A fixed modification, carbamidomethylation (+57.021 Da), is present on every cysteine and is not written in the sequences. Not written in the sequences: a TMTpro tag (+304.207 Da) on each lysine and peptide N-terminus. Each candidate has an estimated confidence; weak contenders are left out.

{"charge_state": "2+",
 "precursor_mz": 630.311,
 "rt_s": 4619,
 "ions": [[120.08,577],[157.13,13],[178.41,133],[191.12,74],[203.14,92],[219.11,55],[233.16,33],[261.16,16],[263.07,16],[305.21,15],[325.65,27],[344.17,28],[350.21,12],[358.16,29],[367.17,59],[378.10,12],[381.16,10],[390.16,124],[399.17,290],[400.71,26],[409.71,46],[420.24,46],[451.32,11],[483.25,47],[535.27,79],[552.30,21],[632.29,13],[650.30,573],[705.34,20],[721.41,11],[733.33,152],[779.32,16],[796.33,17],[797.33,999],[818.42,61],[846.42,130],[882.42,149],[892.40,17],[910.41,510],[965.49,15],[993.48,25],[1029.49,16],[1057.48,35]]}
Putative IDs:
- DDDM[Oxidation]LFAL | confident
Modified residues: oxidation on M4; Calculated mass: 1258.6076 Da; Backbone bonds with an ion: 6 of 7; From protein: Target of Myb1 membrane trafficking protein (TOM1, O60784); Organism: Homo sapiens
Peak assignments: 203.14 (y2+) | 350.21 (y3+) | 420.24 (b1+) | 535.27 (b2+) | 650.30 (b3+) | 797.33 (b4+) | 910.41 (b5+) | 1057.48 (b6+) | 632.29 (b3-H2O+) | 733.33 (b4-CH4SO+) | 779.32 (b4-H2O+) | 846.42 (b5-CH4SO+) | 892.40 (b5-H2O+) | 993.48 (b6-CH4SO+) | 882.42 (a5+) | 1029.49 (a6+) | 191.12 (internal FA-CO) | 219.11 (internal FA) | 233.16 (internal LF-CO) | 261.16 (internal LF) | 263.07 (internal DM[Oxidation]) | 378.10 (internal DDM[Oxidation]) | 120.08 (Imm-F) | 305.21 (whole tag)

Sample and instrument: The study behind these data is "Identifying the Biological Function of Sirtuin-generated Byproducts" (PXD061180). The sample comes from Homo sapiens. Protease for the digest: trypsin. Run on Orbitrap Fusion Lumos, fragmented with HCD.